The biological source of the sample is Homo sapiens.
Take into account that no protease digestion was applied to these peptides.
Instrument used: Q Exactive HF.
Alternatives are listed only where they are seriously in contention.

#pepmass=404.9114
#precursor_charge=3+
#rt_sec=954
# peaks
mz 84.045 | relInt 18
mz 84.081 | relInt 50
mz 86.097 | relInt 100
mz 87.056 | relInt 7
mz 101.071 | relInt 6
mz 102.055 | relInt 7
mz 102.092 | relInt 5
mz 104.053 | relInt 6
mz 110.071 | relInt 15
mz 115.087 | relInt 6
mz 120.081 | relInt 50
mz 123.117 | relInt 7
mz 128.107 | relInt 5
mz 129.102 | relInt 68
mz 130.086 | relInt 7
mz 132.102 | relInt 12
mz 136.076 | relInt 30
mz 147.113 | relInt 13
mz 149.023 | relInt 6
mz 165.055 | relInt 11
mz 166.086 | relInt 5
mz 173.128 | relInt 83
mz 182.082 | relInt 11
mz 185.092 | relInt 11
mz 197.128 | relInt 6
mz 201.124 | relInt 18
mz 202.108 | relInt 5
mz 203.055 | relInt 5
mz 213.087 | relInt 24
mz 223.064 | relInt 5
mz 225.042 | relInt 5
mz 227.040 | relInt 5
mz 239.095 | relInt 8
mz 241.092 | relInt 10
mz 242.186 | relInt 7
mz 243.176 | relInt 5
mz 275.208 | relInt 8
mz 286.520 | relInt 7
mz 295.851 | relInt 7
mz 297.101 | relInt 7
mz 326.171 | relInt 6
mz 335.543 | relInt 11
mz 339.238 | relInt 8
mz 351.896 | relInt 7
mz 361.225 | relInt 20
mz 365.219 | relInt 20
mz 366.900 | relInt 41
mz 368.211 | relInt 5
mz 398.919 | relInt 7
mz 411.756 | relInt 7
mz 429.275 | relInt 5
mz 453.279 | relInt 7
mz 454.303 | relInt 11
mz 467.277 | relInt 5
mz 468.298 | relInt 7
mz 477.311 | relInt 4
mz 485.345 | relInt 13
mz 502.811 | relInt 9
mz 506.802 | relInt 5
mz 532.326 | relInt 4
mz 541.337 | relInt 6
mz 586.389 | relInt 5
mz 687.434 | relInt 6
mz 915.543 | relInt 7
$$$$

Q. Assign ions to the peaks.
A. 147.11 = y(1)+ +K, 275.21 = y(2)+ +K, 485.35 = y(4)+ +PL, 243.18 = y(4)++, 586.39 = y(5)+ +T, 687.43 = y(6)+ +T, 915.54 = y(8)+ +DL, 506.80 = y(9)++ +P, 201.12 = b(2)+ +SL, 129.10 = y(1)-H2O+, 130.09 = y(1)-NH3+, 173.13 = a(2)+, 326.17 = internal LPD, 339.24 = internal PLK, 84.08 = imm(K-NH3), 86.10 = imm(L/I)

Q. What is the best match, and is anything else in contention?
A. SLPDLTTPLKK - confident

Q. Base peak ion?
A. m/z 86.097 is identified as imm(L/I), representing the immonium ion of leucine or isoleucine.

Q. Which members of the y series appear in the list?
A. y1, y2, y4, y5, y6, y8 and y9.

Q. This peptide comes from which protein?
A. Inactive histone-lysine N-methyltransferase 2E (KMT2E, Q8IZD2), residues 863 to 873.

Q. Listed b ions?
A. b2.